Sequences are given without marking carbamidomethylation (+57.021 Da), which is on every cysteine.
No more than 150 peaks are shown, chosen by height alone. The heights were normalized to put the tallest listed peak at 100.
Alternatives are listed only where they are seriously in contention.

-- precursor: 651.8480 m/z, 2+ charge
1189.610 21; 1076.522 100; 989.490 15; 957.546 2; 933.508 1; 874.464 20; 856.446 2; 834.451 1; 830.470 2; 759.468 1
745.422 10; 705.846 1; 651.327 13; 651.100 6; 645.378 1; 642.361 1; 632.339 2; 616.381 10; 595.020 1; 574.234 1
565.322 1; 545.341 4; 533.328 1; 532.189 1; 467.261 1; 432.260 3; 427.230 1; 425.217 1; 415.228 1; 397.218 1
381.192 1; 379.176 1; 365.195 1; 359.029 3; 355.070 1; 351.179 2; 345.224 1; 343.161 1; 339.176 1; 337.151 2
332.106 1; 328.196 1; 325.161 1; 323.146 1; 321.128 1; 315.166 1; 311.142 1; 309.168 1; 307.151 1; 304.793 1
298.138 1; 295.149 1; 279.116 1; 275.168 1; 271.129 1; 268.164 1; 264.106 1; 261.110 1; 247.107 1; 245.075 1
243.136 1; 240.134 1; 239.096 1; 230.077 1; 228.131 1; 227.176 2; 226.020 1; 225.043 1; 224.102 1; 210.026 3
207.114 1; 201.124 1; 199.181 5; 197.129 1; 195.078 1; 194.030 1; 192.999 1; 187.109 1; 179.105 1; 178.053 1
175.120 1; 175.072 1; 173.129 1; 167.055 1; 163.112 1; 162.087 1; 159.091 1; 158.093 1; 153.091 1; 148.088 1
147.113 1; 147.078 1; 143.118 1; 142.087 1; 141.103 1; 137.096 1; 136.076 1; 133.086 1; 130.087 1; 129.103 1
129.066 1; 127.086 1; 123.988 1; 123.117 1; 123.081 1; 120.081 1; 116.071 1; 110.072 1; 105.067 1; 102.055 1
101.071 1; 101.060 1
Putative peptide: ILSDEEALSGLR (confidence 99%)
Mods: none
Molecular formula: C55H95N15O21
Calculated monoisotopic mass: 1301.6827 Da
Intensity explained: 76%
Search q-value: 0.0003
Organism: Chlamydomonas reinhardtii
Neutral mass: 1301.681 Da
Fragment matches: imm E 102.055 | y1-NH3 158.093 | int. LS-CO 173.129 | y1 175.120 | a2 199.181 | int. LS 201.124 | b2 227.176 | int. DE 245.075 | y3-NH3 328.196 | int. SDE 332.106 | y3 345.224 | y4-NH3 415.228 | y4 432.260 | y5 545.341 | y6 616.381 | y7 745.422 | y8-H2O 856.446 | y8 874.464 | y9 989.490 | y10 1076.522 | y11 1189.610

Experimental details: Sample: Chlamydomonas reinhardtii. The sample: material: isolated lipid droplets; treatment: nitrogen starvation; genotype: abhd1-2 knockout. For digestion, trypsin was used. What were the spectra measured on? Q Exactive HF.